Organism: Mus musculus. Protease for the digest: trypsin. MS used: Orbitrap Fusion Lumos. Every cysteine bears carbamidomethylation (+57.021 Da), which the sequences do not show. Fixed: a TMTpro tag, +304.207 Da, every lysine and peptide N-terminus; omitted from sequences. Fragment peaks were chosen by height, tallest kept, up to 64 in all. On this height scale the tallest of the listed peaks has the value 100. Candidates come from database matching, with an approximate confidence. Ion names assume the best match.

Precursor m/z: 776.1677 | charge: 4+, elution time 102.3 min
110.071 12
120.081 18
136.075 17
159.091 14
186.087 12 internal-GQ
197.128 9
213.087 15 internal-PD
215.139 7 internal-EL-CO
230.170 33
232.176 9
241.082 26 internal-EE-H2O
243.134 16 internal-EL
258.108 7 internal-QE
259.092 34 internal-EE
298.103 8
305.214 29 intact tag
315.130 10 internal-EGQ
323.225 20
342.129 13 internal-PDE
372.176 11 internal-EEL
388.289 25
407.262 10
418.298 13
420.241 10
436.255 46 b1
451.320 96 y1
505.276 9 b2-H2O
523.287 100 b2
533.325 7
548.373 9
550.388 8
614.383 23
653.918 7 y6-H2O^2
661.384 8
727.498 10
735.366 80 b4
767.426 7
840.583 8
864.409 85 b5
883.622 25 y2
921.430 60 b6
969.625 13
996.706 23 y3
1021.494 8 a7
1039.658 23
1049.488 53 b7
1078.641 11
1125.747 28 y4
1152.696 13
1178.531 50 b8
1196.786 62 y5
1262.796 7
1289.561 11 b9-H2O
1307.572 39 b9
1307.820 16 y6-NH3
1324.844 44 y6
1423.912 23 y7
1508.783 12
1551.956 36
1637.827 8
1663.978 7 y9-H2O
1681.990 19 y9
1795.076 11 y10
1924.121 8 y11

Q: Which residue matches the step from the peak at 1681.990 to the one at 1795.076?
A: The peaks are 113.086 apart, matching leucine or isoleucine (L/I) with residue mass 113.084.

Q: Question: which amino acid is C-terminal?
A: The residue is lysine (K).

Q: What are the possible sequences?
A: MSPDEGQEELEEVQAELKK
Posterior probability: 0.99

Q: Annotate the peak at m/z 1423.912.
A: m/z 1423.912 is assigned as y7, that is, the last 7 residues (VQAELKK), charge 1+.

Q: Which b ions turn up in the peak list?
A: b1, b2, b4, b5, b6, b7, b8 and b9.

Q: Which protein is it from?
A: Putative divalent cation/proton antiporter TMEM165 (Tmem165, P52875), residues 181 to 199.

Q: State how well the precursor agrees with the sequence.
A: The error is -0.1 ppm, given a calculated m/z of 776.1678.